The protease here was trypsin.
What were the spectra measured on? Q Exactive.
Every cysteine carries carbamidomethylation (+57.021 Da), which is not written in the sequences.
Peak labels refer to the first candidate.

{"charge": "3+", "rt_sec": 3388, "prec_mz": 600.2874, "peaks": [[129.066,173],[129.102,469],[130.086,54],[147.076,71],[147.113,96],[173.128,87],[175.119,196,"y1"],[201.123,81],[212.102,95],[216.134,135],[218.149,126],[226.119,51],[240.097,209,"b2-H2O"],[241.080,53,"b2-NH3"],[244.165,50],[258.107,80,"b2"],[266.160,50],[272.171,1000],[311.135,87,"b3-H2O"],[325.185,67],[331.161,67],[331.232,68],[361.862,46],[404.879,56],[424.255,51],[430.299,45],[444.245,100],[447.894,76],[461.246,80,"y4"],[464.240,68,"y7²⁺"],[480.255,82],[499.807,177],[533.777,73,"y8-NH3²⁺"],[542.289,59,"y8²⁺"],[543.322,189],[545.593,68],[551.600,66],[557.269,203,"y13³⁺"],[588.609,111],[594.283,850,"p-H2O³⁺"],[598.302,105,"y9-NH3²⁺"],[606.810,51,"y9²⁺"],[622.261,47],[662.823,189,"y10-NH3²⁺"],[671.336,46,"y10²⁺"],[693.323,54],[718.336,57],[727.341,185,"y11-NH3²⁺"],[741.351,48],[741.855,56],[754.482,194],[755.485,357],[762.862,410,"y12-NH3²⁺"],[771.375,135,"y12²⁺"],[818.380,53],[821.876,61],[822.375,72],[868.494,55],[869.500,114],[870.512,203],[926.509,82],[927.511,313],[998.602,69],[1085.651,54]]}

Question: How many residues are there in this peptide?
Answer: The peptide has 14 residues.

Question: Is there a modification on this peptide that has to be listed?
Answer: No reportable modification.

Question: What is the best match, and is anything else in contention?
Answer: EQAEEERYFRAQSR
Est. probability: 0.99
Probably co-isolated: LSKDPNIVIAK, charge 2, m/z 599.36; its peaks: y1 147.11, b2 201.12, y2 218.15, y3 331.23, y4 430.30, b4 444.25, y7 754.48